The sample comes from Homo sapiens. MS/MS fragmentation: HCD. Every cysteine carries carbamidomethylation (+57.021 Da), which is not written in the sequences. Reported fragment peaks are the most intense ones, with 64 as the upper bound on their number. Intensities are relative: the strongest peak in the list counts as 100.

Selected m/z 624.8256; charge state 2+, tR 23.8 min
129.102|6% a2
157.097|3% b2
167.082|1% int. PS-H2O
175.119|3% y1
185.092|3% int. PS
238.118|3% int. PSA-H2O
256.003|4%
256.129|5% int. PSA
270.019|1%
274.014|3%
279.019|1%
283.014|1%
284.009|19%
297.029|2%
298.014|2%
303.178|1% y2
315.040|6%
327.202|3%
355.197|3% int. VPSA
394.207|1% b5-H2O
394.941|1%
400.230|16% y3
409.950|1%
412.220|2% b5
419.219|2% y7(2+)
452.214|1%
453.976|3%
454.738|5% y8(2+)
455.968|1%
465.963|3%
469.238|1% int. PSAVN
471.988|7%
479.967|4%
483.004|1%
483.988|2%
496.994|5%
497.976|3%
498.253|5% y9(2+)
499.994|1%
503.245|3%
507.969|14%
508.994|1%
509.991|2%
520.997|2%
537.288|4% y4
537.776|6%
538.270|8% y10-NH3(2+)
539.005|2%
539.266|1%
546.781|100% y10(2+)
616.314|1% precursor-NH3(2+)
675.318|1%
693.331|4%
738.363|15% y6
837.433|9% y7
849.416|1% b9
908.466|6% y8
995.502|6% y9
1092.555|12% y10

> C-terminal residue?
It is arginine (R).

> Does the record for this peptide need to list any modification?
No, there is none to report.

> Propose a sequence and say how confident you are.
{"GVPSAVNSHPQR": "99%"}

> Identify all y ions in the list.
y1, y2, y3, y4, y6, y7, y8, y9 and y10.